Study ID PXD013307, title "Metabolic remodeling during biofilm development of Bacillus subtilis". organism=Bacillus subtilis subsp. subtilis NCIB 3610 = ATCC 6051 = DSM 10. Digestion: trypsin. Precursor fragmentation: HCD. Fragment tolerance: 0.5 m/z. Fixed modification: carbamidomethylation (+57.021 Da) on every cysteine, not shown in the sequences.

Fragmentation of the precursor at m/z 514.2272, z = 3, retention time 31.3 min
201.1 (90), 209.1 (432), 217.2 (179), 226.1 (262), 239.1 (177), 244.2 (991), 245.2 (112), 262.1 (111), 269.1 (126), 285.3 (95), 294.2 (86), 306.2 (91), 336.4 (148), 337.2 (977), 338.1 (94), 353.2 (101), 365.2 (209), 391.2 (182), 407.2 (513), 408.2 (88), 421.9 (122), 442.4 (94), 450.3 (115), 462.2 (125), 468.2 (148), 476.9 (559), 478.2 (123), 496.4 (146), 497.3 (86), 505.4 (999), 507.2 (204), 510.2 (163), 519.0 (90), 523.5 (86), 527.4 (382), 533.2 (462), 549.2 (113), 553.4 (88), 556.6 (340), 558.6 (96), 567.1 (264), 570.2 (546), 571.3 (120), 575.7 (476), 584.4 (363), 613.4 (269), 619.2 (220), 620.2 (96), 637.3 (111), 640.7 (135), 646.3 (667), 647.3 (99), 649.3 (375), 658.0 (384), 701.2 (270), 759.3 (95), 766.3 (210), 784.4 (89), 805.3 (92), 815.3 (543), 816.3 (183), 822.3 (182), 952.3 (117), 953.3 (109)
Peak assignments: y2 = 306.2, y3 = 407.2, y4 = 570.2, y5 = 701.2, y6 = 815.3, y7 = 952.3, y7^2 = 476.9, y8^2 = 527.4, y9^2 = 584.4, y10^2 = 658.0, b2-H2O = 209.1, y4 M+1 = 571.3, y6 M+1 = 816.3
Top candidate: EPFNTHNMYTMR
P(correct): 0.99
Alternative assignments: nothing close
Molecular formula: C66H97N19O20S2
Precursor error: -0.1 ppm
Backbone bonds with an ion: 9 of 11
Protein's organism: Bacillus subtilis
Measured neutral mass: 1539.660 Da